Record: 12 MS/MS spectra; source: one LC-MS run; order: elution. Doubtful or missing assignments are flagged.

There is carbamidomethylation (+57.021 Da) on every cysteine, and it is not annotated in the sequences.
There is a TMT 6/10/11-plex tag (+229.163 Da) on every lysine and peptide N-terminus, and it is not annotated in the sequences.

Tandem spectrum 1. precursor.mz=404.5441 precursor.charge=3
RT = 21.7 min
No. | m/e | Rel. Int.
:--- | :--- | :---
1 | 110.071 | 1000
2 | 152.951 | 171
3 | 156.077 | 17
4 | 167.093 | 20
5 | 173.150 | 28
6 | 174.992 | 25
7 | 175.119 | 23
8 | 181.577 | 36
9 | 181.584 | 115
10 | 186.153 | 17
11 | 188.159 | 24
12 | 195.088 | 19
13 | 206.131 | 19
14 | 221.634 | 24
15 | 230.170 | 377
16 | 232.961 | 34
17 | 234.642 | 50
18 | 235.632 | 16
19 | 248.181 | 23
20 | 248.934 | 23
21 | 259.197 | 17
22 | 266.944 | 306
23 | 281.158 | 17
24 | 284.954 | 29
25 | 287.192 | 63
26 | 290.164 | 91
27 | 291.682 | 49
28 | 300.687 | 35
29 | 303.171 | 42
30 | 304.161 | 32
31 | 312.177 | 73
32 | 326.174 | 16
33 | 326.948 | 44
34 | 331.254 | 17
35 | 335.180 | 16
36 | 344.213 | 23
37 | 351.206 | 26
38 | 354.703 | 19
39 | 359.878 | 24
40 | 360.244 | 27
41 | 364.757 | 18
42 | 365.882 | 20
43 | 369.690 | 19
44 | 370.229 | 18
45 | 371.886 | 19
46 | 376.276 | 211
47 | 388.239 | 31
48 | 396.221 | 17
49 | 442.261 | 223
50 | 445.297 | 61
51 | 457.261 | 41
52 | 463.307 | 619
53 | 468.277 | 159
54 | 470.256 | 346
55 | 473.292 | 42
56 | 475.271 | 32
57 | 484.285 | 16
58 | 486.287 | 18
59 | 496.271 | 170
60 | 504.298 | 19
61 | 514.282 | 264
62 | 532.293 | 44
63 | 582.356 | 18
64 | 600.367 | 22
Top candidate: GTS(+79.97)GHSK
Estimated confidence: fairly confident, 85%
Competing matches: GTSGHS(+79.97)K (doubtful, 10%)
Too few site-determining ions to place the modification firmly.
Mass error: -0.7 ppm
Protein's organism: Plasmodium falciparum
Fragment annotation under the best match: 110.071 is imm. H, 167.093 is internal GH-CO, 195.088 is internal GH, 230.170 is tag ion, 259.197 is a1, 287.192 is b1, 291.682 is y3-H2O(2+), 300.687 is y3(2+), 326.174 is b5-H3PO4(2+), 360.244 is a2, 369.690 is b6-H3PO4(2+), 370.229 is b2-H2O, 371.886 is p-H3PO4(3+), 376.276 is y1, 388.239 is b2, 445.297 is y2-H2O, 457.261 is b3-H3PO4, 463.307 is y2, 514.282 is b4-H3PO4, 582.356 is y3-H2O, 600.367 is y3

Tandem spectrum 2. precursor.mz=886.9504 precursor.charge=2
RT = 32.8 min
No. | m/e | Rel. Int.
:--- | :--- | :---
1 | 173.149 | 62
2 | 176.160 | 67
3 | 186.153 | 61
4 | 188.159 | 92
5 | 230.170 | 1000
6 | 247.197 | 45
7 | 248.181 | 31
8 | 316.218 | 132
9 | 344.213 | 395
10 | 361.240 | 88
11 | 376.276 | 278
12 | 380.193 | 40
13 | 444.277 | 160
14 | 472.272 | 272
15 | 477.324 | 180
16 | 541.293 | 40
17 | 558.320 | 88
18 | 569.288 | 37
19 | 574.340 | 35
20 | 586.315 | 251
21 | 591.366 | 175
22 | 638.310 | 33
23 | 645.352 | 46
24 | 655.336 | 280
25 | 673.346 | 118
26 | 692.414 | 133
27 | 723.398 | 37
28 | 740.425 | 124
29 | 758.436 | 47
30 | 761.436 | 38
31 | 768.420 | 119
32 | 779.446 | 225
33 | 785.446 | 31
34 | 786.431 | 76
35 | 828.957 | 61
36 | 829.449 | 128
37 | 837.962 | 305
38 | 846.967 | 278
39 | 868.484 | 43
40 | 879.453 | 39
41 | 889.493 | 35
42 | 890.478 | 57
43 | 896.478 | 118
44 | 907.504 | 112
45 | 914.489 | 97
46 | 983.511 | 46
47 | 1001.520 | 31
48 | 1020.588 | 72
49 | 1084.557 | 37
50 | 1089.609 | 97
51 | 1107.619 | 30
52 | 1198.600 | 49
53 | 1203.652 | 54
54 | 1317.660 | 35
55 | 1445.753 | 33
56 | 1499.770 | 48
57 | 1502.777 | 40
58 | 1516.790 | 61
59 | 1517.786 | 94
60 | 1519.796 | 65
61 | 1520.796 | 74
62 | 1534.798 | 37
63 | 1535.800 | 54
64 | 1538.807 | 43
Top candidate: NQNS(+79.97)LQSTNTK
Estimated confidence: confident, 98%
Mass error: -0.5 ppm
Protein's organism: Plasmodium falciparum
Fragment annotation: 230.170 is tag ion, 316.218 is a1, 344.213 is b1, 376.276 is y1, 444.277 is a2, 472.272 is b2, 477.324 is y2, 558.320 is a3, 569.288 is b3-NH3, 574.340 is y3-NH3, 586.315 is b3, 591.366 is y3, 655.336 is b4-H3PO4, 692.414 is y4, 761.436 is y5-H2O, 768.420 is b5-H3PO4, 779.446 is y5, 837.962 is p-H3PO4(2+), 889.493 is y6-H2O, 890.478 is y6-NH3, 896.478 is b6-H3PO4, 907.504 is y6, 983.511 is b7-H3PO4, 1020.588 is y7, 1084.557 is b8-H3PO4, 1089.609 is y8-H3PO4, 1198.600 is b9-H3PO4, 1203.652 is y9-H3PO4

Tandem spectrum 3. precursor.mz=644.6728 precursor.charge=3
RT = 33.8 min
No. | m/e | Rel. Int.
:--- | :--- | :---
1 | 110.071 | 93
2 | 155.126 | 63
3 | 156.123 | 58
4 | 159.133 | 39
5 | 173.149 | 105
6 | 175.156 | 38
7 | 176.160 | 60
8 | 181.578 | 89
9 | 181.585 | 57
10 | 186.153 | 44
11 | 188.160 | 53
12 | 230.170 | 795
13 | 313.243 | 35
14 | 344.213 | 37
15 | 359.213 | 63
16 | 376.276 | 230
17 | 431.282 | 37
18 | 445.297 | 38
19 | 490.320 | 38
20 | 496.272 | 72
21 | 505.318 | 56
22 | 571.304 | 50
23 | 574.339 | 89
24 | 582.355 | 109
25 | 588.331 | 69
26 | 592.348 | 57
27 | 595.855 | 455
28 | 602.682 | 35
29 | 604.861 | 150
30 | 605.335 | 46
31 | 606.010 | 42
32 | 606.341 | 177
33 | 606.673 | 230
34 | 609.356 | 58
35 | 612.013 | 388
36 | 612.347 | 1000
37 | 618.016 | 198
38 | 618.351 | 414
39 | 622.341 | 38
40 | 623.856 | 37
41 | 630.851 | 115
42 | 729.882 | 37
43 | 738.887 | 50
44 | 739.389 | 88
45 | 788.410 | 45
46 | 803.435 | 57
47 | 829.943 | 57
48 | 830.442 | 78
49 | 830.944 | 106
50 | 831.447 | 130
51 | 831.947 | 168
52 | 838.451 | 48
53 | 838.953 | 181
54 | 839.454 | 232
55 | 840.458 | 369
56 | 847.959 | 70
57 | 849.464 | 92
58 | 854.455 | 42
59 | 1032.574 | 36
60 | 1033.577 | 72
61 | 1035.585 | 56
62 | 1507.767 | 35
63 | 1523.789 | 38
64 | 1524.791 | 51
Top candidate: SRDAEKDS(+79.97)EK
Estimated confidence: fairly confident, 90%
Mass error: -0.2 ppm
Protein's organism: Plasmodium falciparum
Fragment annotation: 230.170 is tag ion, 376.276 is y1, 505.318 is y2, 571.304 is b3-NH3, 574.339 is y3-H3PO4, 588.331 is b3, 612.013 is p-H3PO4(3+), 622.341 is b7-NH3(2+), 623.856 is y7-H3PO4(2+), 630.851 is b7(2+), 729.882 is b9-H3PO4(2+), 788.410 is b5

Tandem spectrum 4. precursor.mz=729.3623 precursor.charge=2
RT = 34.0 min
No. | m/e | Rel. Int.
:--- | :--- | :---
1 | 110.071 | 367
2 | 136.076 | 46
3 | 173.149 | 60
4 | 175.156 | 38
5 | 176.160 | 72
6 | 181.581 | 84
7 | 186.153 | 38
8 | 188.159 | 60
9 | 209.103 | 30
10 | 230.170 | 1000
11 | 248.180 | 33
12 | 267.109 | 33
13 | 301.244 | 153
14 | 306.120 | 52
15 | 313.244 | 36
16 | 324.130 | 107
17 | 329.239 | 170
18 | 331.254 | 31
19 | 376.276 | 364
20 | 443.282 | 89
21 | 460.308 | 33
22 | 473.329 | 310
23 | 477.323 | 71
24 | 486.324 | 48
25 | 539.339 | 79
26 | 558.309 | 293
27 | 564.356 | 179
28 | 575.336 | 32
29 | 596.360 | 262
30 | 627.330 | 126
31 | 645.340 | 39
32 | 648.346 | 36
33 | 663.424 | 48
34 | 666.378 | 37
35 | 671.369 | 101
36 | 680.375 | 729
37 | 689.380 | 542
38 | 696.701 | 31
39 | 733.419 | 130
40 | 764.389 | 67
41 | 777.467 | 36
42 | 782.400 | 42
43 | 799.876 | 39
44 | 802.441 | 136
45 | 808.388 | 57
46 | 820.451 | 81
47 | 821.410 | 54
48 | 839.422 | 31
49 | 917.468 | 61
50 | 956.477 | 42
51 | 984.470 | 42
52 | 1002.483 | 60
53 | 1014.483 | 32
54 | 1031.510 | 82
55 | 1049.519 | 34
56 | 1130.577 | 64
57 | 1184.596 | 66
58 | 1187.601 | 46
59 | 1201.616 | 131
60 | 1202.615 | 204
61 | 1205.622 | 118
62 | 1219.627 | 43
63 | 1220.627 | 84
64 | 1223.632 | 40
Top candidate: VNDS(+79.97)HGYK
Estimated confidence: confident, 99%
Mass error: -1.2 ppm
Protein's organism: Plasmodium falciparum
Fragment annotation: 110.071 is imm. H, 136.076 is imm. Y, 230.170 is tag ion, 301.244 is a1, 329.239 is b1, 376.276 is y1, 443.282 is b2, 539.339 is y2, 558.309 is b3, 596.360 is y3, 627.330 is b4-H3PO4, 680.375 is p-H3PO4(2+), 733.419 is y4, 764.389 is b5-H3PO4, 802.441 is y5-H3PO4, 821.410 is b6-H3PO4, 917.468 is y6-H3PO4, 984.470 is b7-H3PO4, 1031.510 is y7-H3PO4

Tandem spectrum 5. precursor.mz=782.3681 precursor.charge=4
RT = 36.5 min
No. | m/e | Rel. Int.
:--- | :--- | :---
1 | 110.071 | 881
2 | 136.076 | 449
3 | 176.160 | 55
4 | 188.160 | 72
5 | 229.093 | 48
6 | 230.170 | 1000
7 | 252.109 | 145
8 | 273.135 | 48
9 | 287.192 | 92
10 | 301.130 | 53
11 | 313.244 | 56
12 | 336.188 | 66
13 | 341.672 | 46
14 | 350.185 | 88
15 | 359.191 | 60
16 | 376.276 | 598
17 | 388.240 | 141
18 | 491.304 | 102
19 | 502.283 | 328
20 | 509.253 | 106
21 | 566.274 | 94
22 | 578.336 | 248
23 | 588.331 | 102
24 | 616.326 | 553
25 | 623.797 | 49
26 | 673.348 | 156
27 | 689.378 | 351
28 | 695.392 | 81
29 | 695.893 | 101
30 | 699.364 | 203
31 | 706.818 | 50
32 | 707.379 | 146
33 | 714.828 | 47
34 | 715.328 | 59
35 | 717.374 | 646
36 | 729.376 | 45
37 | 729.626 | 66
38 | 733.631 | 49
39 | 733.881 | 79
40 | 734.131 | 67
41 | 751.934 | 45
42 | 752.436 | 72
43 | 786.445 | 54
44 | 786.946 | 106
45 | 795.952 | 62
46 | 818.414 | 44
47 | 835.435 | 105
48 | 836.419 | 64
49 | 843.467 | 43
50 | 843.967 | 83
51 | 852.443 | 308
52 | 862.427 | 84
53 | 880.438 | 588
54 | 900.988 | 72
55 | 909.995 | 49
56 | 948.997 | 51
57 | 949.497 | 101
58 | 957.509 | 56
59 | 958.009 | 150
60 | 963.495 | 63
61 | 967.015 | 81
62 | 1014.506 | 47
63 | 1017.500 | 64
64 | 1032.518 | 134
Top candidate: GTNNTYHNNNS(+79.97)IKS(+79.97)QQESDK
Estimated confidence: confident, 99%
Mass error: +0.3 ppm
Protein's organism: Plasmodium falciparum
Fragment annotation: 110.071 is imm. H, 136.076 is imm. Y, 229.093 is internal NN, 230.170 is tag ion, 252.109 is internal HN, 273.135 is internal YH-CO, 287.192 is b1, 301.130 is internal YH, 376.276 is y1, 388.240 is b2, 491.304 is y2, 502.283 is b3, 509.253 is b7(2+), 566.274 is b8(2+), 578.336 is y3, 588.331 is a4, 616.326 is b4, 689.378 is a5, 695.392 is y8-H3PO4(2+), 695.893 is y8-H3PO4(2+) M+1, 699.364 is b5-H2O, 707.379 is y4, 714.828 is b11-H3PO4(2+), 715.328 is b11-H3PO4(2+) M+1, 717.374 is b5, 751.934 is y9-H3PO4(2+), 752.436 is y9-H3PO4(2+) M+1, 818.414 is y5-NH3, 835.435 is y5, 852.443 is a6, 862.427 is b6-H2O, 880.438 is b6, 963.495 is y6, 1017.500 is b7, 1032.518 is y7-H3PO4

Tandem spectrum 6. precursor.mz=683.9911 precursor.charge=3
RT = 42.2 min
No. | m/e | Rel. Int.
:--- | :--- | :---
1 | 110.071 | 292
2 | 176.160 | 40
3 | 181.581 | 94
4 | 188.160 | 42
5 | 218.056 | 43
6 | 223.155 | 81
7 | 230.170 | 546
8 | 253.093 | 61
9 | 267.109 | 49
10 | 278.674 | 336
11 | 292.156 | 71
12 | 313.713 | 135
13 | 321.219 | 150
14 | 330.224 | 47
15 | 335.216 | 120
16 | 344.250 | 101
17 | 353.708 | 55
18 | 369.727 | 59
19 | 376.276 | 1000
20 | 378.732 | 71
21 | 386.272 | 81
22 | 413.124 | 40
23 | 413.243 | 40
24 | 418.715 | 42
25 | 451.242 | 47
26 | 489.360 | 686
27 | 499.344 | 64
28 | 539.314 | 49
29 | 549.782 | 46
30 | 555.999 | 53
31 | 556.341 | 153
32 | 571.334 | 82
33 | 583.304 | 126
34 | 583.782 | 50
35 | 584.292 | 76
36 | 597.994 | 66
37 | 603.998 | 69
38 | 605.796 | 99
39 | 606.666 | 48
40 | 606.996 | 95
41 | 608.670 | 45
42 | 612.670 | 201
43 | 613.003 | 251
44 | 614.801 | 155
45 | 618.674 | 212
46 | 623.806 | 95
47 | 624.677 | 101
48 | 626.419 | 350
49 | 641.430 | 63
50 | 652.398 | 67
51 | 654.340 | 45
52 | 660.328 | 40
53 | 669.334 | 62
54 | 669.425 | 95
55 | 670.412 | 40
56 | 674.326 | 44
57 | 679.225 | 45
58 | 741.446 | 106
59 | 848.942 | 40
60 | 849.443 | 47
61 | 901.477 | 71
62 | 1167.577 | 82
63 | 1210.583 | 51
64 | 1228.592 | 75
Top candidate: RTS(+79.97)ISS(+79.97)QCDHIK
Estimated confidence: tentative, 55%
Competing matches: RTS(+79.97)IS(+79.97)SQCDHIK (doubtful, 20%); RT(+79.97)SISS(+79.97)QCDHIK (doubtful, 15%); RT(+79.97)SIS(+79.97)SQCDHIK (doubtful, 5%)
Too few site-determining ions to place the modification firmly.
Protein's organism: Plasmodium falciparum
Fragment annotation under the best match: 110.071 is imm. H, 230.170 is tag ion, 253.093 is internal DH, 278.674 is b3-H3PO4(2+), 313.713 is y3(2+), 335.216 is b4-H3PO4(2+), 376.276 is y1, 378.732 is b5-H3PO4(2+), 386.272 is b1, 413.124 is internal CDH, 418.715 is b5-H2O(2+), 451.242 is y5(2+), 489.360 is y2, 549.782 is y7-H3PO4(2+), 556.341 is b3-H3PO4, 626.419 is y3, 669.425 is b4-H3PO4, 741.446 is y4, 901.477 is y5

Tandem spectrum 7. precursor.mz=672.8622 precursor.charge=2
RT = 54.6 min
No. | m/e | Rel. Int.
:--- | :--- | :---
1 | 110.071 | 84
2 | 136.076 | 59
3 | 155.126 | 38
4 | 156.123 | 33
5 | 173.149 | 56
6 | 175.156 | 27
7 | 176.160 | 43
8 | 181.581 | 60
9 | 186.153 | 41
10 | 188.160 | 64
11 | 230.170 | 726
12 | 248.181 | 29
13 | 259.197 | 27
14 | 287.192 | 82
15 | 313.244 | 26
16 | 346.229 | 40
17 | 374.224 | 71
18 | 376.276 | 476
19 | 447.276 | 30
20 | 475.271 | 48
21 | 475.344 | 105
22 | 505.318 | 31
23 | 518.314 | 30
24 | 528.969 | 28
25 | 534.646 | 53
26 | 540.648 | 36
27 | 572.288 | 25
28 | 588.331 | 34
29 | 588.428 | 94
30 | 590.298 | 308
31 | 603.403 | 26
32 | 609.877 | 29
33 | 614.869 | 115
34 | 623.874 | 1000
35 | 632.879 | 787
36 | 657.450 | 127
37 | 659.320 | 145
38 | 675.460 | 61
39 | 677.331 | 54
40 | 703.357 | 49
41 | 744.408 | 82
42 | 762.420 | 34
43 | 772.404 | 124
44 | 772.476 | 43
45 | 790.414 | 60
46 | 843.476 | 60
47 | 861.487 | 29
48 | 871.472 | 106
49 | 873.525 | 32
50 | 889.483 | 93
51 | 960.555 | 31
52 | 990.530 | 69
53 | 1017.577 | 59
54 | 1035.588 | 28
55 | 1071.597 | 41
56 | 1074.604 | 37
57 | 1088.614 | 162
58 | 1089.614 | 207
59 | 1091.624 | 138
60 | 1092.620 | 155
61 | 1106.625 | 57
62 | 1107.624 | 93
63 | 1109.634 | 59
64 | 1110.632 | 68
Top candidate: GSTDS(+79.97)LVK
Estimated confidence: confident, 99%
Mass error: -0.4 ppm
Protein's organism: Plasmodium falciparum
Fragment annotation: 230.170 is tag ion, 259.197 is a1, 287.192 is b1, 346.229 is a2, 374.224 is b2, 376.276 is y1, 447.276 is a3, 475.271 is b3, 475.344 is y2, 572.288 is b4-H2O, 588.428 is y3, 590.298 is b4, 623.874 is p-H3PO4(2+), 657.450 is y4-H3PO4, 659.320 is b5-H3PO4, 772.404 is b6-H3PO4, 772.476 is y5-H3PO4, 871.472 is b7-H3PO4, 873.525 is y6-H3PO4, 960.555 is y7-H3PO4

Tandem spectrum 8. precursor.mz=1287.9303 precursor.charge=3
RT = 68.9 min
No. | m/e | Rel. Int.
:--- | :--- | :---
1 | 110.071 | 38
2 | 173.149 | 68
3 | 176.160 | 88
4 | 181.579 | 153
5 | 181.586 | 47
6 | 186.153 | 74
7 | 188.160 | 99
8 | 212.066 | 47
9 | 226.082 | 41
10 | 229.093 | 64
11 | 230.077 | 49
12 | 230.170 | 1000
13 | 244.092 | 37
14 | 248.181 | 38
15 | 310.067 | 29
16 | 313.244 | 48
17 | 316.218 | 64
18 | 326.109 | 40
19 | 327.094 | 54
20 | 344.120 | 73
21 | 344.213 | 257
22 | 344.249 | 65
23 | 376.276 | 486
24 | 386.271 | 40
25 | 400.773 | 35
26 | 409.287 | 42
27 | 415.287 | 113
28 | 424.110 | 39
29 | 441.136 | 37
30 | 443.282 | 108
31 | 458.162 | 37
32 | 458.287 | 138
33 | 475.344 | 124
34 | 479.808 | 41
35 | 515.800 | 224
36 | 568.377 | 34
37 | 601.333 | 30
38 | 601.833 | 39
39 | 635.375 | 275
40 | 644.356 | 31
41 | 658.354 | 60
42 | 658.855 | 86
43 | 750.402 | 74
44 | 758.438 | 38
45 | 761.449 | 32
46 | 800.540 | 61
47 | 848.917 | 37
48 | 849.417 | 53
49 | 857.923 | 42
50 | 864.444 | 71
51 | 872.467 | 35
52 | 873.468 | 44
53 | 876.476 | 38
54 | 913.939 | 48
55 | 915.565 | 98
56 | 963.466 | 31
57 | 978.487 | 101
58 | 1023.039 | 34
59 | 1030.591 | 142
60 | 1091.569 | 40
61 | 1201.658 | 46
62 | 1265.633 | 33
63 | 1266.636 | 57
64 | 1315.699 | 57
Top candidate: NVKDDGNNSS(+79.97)ENEVGGNNDVSSLNNDCVK
Estimated confidence: tentative, 55%
Competing matches: NVKDDGNNS(+79.97)SENEVGGNNDVSSLNNDCVK (tentative, 40%)
Too few site-determining ions to place the modification firmly.
Protein's organism: Plasmodium falciparum
Fragment annotation under the best match: 226.082 is internal EN-H2O, 229.093 is internal NN, 230.077 is internal ND, 230.170 is tag ion, 244.092 is internal EN, 316.218 is a1, 344.120 is internal NND, 344.213 is b1, 376.276 is y1, 400.773 is b3(2+), 415.287 is a2, 443.282 is b2, 458.287 is b4(2+), 475.344 is y2, 515.800 is b5(2+), 601.333 is b7(2+), 601.833 is b7(2+) M+1, 635.375 is y3, 658.354 is b8(2+), 658.855 is b8(2+) M+1, 750.402 is y4, 800.540 is b3, 857.923 is b12-H3PO4(2+), 864.444 is y5, 915.565 is b4, 978.487 is y6, 1030.591 is b5, 1091.569 is y7, 1201.658 is b7, 1265.633 is y9, 1315.699 is b8

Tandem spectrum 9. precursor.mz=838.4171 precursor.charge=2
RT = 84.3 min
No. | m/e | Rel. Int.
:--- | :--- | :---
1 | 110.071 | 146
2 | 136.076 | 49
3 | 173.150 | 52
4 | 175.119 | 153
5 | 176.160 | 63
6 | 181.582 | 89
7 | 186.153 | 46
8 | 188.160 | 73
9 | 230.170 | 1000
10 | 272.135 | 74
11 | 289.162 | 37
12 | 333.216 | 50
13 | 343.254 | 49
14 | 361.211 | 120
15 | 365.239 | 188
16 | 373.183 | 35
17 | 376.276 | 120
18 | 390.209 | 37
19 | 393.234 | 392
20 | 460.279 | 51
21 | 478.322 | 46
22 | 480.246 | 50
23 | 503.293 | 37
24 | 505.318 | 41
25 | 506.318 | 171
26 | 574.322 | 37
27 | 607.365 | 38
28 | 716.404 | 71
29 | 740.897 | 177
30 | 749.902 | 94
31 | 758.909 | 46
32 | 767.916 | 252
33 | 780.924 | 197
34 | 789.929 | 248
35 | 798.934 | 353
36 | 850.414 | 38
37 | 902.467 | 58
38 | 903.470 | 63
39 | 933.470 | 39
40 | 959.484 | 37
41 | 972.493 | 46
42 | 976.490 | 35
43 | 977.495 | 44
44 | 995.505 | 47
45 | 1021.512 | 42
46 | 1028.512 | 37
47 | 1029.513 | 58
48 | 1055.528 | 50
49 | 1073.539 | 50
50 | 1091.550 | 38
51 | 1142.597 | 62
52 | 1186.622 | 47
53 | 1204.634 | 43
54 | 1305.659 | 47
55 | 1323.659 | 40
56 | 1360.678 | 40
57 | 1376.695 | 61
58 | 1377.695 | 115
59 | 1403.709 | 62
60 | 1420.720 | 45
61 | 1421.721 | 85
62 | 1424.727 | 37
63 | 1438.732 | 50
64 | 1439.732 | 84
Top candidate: YITS(+79.97)GENVLTNR
Estimated confidence: confident, 98%
Mass error: +0.9 ppm
Protein's organism: Plasmodium falciparum
Fragment annotation: 136.076 is imm. Y, 175.119 is y1, 230.170 is tag ion, 272.135 is y2-NH3, 289.162 is y2, 365.239 is a1, 373.183 is y3-NH3, 390.209 is y3, 393.234 is b1, 478.322 is a2, 503.293 is y4, 506.318 is b2, 607.365 is b3, 716.404 is y6, 902.467 is y8, 903.470 is y8 M+1, 976.490 is b7-H3PO4

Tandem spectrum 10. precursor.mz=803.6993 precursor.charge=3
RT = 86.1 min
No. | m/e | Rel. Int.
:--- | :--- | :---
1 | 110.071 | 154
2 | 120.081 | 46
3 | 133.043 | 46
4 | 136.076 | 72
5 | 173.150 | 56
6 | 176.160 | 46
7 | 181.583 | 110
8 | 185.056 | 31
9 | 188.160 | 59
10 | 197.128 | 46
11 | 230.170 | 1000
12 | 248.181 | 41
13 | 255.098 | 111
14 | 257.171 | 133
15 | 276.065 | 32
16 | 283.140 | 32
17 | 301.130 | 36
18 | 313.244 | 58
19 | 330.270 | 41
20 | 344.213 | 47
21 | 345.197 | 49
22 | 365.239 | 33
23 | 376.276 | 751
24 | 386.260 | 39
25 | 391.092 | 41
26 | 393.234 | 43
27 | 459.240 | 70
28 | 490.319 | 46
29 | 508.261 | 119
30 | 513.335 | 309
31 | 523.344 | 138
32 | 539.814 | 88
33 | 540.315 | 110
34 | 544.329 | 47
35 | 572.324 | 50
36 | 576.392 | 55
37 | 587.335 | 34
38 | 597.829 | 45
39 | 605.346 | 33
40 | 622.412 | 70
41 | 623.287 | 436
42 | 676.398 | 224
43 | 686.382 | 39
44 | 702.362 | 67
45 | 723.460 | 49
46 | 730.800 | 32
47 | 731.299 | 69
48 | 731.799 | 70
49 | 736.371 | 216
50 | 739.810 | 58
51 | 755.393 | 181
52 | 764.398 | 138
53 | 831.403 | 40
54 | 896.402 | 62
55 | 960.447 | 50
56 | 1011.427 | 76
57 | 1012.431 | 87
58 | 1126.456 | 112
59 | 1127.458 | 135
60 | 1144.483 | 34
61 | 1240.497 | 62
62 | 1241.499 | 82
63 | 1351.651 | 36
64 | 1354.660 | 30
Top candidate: YDDICDDNVS(+79.97)NIYHK
Estimated confidence: confident, 99%
Mass error: -0.0 ppm
Protein's organism: Plasmodium falciparum
Fragment annotation: 110.071 is imm. H, 133.043 is imm. C(cam), 136.076 is imm. Y, 230.170 is tag ion, 257.171 is y2(2+), 276.065 is internal CD, 301.130 is internal YH, 365.239 is a1, 376.276 is y1, 391.092 is internal CDD, 393.234 is b1, 508.261 is b2, 513.335 is y2, 623.287 is b3, 676.398 is y3, 736.371 is b4, 896.402 is b5, 1011.427 is b6, 1012.431 is b6 M+1, 1126.456 is b7, 1127.458 is b7 M+1, 1240.497 is b8, 1241.499 is b8 M+1

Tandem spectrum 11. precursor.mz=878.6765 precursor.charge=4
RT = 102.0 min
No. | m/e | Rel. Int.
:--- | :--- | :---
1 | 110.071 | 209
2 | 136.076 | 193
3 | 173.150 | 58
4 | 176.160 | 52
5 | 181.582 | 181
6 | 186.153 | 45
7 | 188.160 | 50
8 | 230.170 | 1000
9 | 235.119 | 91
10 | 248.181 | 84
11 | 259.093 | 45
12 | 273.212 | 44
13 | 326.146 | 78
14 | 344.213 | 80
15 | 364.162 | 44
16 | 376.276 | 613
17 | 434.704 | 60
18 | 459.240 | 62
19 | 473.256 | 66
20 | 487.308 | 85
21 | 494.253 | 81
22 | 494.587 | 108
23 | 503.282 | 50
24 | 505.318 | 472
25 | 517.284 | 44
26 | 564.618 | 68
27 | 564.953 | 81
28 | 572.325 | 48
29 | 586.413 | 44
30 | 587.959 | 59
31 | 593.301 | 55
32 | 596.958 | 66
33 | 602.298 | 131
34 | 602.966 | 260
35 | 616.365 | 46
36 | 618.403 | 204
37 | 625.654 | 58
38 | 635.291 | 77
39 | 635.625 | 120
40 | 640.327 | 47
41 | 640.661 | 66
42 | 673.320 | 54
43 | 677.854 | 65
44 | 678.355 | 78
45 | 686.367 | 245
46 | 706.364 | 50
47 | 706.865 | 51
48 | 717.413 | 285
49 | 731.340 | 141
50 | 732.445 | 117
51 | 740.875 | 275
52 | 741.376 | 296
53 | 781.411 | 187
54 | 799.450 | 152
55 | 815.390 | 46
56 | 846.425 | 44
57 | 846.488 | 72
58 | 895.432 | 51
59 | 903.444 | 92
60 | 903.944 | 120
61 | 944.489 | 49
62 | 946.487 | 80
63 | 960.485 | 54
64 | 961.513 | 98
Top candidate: NEEEHEKGS(+79.97)PNNIYEELDNNLEK
Estimated confidence: confident, 99%
Mass error: +0.2 ppm
Protein's organism: Plasmodium falciparum
Fragment annotation: 110.071 is imm. H, 136.076 is imm. Y, 230.170 is tag ion, 326.146 is internal PNN, 344.213 is b1, 376.276 is y1, 434.704 is b5(2+), 473.256 is b2, 487.308 is y2-H2O, 505.318 is y2, 602.298 is b3, 618.403 is y3, 635.291 is b12(3+), 635.625 is b12(3+) M+1, 677.854 is b7(2+), 678.355 is b7(2+) M+1, 706.364 is b8(2+), 706.865 is b8(2+) M+1, 731.340 is b4, 732.445 is y4, 740.875 is b9-H3PO4(2+), 741.376 is b9-H3PO4(2+) M+1, 846.425 is b11-H3PO4(2+), 846.488 is y5, 903.444 is b12-H3PO4(2+), 903.944 is b12-H3PO4(2+) M+1, 944.489 is y6-NH3, 961.513 is y6

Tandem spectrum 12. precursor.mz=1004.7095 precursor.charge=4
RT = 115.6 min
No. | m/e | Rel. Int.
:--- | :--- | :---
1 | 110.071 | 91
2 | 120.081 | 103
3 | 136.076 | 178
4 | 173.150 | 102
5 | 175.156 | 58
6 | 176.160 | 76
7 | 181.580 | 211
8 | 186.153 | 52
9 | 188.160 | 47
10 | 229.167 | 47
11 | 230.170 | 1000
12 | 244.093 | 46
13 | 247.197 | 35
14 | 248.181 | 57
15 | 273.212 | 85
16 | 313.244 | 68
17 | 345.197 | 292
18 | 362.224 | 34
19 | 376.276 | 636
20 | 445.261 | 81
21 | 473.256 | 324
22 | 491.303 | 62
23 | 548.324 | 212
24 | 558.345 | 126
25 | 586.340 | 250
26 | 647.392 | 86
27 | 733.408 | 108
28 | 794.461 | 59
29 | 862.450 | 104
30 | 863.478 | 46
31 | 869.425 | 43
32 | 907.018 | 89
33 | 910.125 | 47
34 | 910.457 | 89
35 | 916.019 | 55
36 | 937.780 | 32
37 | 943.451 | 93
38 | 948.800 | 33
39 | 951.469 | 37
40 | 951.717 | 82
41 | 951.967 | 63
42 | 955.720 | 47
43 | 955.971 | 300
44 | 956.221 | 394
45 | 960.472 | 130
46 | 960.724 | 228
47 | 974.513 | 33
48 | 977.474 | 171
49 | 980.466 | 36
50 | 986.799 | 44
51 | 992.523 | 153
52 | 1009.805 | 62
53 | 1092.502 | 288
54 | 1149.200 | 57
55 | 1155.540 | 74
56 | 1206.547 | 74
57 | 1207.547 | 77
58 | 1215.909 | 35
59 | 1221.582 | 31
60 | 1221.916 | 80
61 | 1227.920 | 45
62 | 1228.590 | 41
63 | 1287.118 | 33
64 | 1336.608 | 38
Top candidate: DQIFEDDNYVS(+79.97)EREEFKQDES(+79.97)FVGDK
Estimated confidence: leaning, 70%
Competing matches: DQIFEDDNY(+79.97)VSEREEFKQDES(+79.97)FVGDK (doubtful, 30%)
Too few site-determining ions to place the modification firmly.
Protein's organism: Plasmodium falciparum
Fragment annotation under the best match: 120.081 is imm. F, 136.076 is imm. Y, 230.170 is tag ion, 244.093 is internal QD, 345.197 is b1, 376.276 is y1, 445.261 is a2, 473.256 is b2, 491.303 is y2, 548.324 is y3, 558.345 is a3, 586.340 is b3, 647.392 is y4, 733.408 is b4, 794.461 is y5, 862.450 is b5, 863.478 is y6-H3PO4, 910.457 is y11-H2O(2+), 943.451 is y6-H2O, 977.474 is b6, 992.523 is y7-H3PO4, 1092.502 is b7, 1206.547 is b8, 1207.547 is b8 M+1

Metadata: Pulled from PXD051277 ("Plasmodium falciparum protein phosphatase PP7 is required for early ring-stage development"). Derived from Plasmodium falciparum 3D7. The enzyme used for digestion was trypsin. Acquired on Orbitrap Eclipse with HCD.